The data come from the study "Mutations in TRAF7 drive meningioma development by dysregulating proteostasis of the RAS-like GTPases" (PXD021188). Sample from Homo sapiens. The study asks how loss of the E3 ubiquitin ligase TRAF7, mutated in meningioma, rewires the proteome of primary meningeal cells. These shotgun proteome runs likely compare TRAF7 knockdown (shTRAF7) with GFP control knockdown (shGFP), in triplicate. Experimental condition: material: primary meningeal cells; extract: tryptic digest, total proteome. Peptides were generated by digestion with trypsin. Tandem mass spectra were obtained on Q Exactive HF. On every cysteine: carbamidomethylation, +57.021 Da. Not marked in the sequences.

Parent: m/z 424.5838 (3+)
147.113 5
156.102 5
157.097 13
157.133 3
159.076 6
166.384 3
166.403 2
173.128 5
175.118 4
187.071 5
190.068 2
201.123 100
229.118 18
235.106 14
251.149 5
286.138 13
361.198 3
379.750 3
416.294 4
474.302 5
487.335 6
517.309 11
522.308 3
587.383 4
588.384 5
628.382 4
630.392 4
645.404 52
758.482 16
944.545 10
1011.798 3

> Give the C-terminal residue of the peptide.
K, that is, lysine.

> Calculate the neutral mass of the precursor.
Computed: 1270.730 Da. Method: (m/z − 1.00728) × 3.

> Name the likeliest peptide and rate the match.
DLVGELGTALRK
Assignment confidence: high, 99%
Runners-up: none

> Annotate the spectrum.
147.11 y1, 157.10 internal VG, 159.08 internal GT, 187.07 internal GE, 201.12 a2, 229.12 b2, 286.14 internal VGE, 379.75 y7 2+, 416.29 y3, 487.34 y4, 522.31 y10 2+, 588.38 y5, 628.38 y6-NH3, 645.40 y6, 758.48 y7, 944.55 y9

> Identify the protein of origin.
Tissue alpha-L-fucosidase (FUCA1, P04066), residues 163 to 174.

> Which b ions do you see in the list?
b2.

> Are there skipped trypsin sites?
Missed cleavage count: 1; located after R11.

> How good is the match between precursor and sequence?
With a calculated m/z of 424.5821, the error comes to +4.0 ppm.